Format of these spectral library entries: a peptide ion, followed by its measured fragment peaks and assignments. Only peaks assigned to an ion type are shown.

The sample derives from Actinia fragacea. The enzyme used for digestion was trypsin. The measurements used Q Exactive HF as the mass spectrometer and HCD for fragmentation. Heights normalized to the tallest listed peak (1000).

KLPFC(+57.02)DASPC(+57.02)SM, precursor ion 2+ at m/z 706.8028
BEGIN PEAKS
1176.510[224] b10
919.428[1000] b8
901.418[239] b8-H2O
891.432[335] a8
832.395[164] b7
761.365[105] b6
678.251[480] int PFC(+57.02)DAS
591.220[297] int PFC(+57.02)DA
581.201[137] y5
520.183[230] int PFC(+57.02)D
494.172[862] y4
434.131[109] int C(+57.02)DAS
405.157[225] int PFC(+57.02)
397.118[136] y3
345.122[251] int SPC(+57.02)
258.090[927] int PC(+57.02)
248.069[140] int C(+57.02)S
242.185[249] b2
237.089[897] y2
230.095[348] int PC(+57.02)-CO
219.079[140] y2-H2O
150.058[638] y1
133.043[190] C(cam) immonium
120.081[281] F immonium
104.053[202] M immonium
END PEAKS
Match probability: 0.99

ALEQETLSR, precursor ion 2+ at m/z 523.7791
BEGIN PEAKS
862.426[778] y7
844.416[185] y7-H2O
733.383[615] y6
716.358[128] y6-NH3
605.325[429] y5
571.272[219] b5
476.283[333] y4
375.235[159] y3
262.151[251] y2
258.109[96] int EQ
240.098[198] int EQ-H2O
185.129[501] b2
175.119[151] y1
157.134[1000] a2
102.056[107] E immonium
101.071[187] Q immonium
END PEAKS
Match probability: 0.99

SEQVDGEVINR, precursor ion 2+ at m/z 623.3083
BEGIN PEAKS
1029.534[193] y9
1012.512[122] y9-NH3
901.474[585] y8
802.405[1000] y7
687.379[622] y6
506.265[267] y9-H2O++
501.315[307] y4
402.246[186] y3
345.141[468] b3
289.162[126] y2
228.135[113] int QV
217.082[414] b2
200.140[135] int QV-CO
189.088[445] a2
175.119[323] y1
102.056[116] E immonium
101.072[644] Q immonium
END PEAKS
Match probability: 0.99